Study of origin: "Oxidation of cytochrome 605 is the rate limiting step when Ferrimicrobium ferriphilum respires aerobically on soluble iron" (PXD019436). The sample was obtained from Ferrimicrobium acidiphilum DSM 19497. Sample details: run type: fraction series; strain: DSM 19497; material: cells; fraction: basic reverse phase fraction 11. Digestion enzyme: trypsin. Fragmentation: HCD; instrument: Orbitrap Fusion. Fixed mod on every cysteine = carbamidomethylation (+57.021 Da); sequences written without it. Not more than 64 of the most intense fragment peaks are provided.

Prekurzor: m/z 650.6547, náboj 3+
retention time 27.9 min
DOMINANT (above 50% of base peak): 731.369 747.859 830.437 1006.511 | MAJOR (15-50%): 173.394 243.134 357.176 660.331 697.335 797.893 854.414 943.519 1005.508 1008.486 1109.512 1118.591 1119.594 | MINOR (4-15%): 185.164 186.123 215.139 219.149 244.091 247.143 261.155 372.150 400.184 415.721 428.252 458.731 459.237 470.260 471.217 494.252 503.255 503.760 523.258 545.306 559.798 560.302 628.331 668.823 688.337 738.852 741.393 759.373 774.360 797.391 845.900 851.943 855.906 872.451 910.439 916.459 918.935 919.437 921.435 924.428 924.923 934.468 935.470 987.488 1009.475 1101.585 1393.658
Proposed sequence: IENVTGGGLTSFNHYANR (0.99)
Chemical formula: C84H128N26O28
Calculated monoisotopic mass: 1948.9391 Da
Mass error: +1.6 ppm
Bond coverage: 10 of 17
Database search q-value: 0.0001
Protein match: SPBc2 prophage-derived glycosyltransferase SunS (sunS2, A0A0D8FQT3)
Organism: Ferrimicrobium acidiphilum
Precursor neutral mass: 1948.942 Da
Order taken from the database: G7-L9, T10-S11, N13-H14, Y15-R18
Explained peaks:
  523.258 y4
  774.360 y6
  921.435 y7
  1109.512 y9
  668.823 y12(2+)
  1393.658 y13
  697.335 y13(2+)
  747.859 y14(2+)
  797.391 y15(2+)
  854.414 y16(2+)
  918.935 y17(2+)
  243.134 b2
  357.176 b3
  688.337 y13-18(2+)
  738.852 y14-18(2+)
  845.900 y16-17(2+)
  215.139 a2
  797.893 y15(2+) isotope
  919.437 y17(2+) isotope